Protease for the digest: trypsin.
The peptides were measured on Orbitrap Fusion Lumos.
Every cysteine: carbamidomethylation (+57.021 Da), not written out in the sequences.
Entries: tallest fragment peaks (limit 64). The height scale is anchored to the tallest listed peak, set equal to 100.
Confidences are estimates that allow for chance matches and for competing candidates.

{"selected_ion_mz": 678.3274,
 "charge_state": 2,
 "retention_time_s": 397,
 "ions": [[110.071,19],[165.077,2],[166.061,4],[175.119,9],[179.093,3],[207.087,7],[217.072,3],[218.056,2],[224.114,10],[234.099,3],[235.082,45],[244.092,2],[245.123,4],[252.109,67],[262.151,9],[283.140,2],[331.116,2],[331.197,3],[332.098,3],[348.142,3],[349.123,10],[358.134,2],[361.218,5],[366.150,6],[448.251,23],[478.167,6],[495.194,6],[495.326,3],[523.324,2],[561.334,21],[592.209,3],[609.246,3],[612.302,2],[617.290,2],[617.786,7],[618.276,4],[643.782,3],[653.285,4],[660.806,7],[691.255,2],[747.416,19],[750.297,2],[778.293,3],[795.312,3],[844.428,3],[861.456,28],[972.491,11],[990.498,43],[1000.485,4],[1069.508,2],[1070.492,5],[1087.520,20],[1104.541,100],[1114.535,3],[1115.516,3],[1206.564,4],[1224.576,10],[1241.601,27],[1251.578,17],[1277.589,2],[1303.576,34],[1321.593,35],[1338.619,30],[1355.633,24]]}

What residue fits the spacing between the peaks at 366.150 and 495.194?
Gap 129.044: glutamate (E), residue mass 129.043.

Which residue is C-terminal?
R, arginine.

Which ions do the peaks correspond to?
y1 175.119
y2 262.151
y3 361.218
y4 448.251
y5 561.334
y6 747.416
y7 861.456
y8 990.498
y9 1104.541
y10 1241.601
b2 252.109
b3 366.150
b4 495.194
b6 795.312
y2-NH3 245.123
y7-NH3 844.428
y8-H2O 972.491
y9-NH3 1087.520
y10-NH3 1224.576
y10-H2O 2+ 612.302
b2-H2O 234.099
b2-NH3 235.082
b3-H2O 348.142
b3-NH3 349.123
b4-NH3 478.167
b5-NH3 592.209
b6-NH3 778.293
a2 224.114
internal-NE 244.092
internal-NEN 358.134
immonium H 110.071

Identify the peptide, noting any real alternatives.
  NHNENWLSVSR - 99%

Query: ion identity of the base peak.
m/z 1104.541 represents y9, namely the last 9 residues (NENWLSVSR), charge 1+.

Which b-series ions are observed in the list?
b2, b3, b4 and b6.

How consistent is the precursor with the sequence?
Calculated m/z: 678.3262; error: +1.8 ppm.

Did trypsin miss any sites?
Count: 0.